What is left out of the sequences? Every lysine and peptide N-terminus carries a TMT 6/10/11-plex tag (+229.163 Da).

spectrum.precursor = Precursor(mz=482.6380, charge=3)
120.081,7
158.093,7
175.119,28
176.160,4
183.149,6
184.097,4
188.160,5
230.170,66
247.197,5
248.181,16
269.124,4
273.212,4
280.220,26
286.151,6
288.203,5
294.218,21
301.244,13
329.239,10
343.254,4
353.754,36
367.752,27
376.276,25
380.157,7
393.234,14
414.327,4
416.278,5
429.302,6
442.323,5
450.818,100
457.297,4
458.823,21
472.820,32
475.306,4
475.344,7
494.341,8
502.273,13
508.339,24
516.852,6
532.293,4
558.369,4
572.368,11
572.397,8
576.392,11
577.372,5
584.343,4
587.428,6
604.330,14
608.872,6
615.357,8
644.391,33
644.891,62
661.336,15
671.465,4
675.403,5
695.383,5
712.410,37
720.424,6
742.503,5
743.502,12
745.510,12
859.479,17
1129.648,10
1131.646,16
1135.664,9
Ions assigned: F immonium at 120.081; y1-NH3 at 158.093; y1 at 175.119; cleaved tag at 230.170; y2-NH3 at 286.151; b1++ at 294.218; b2++ at 367.752; b3++ at 416.278; b4++ at 472.820; y4 at 502.273; b5++ at 508.339; b6++ at 572.368; b1 at 587.428; y5 at 615.357; y6-NH3 at 695.383; y6 at 712.410; y7 at 859.479
Ranked matches:
- KFPLAQQR | very high
Elemental formula: C61[13C]8H114N16[15N]2O15
Bonds covered: 7 of 7
Species: Drosophila melanogaster
Neutral mass: 1444.892 Da
Order not fixed by the main ion series: none

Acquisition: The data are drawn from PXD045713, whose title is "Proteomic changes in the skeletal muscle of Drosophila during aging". Sample: Drosophila melanogaster. The sample: run type: fraction series; strain: w1118; material: thorax (skeletal muscle), male; mixed conditions: age 1 week and 8 weeks; fraction: 15. Protease for the digest: trypsin. These are HCD spectra acquired on Orbitrap Fusion.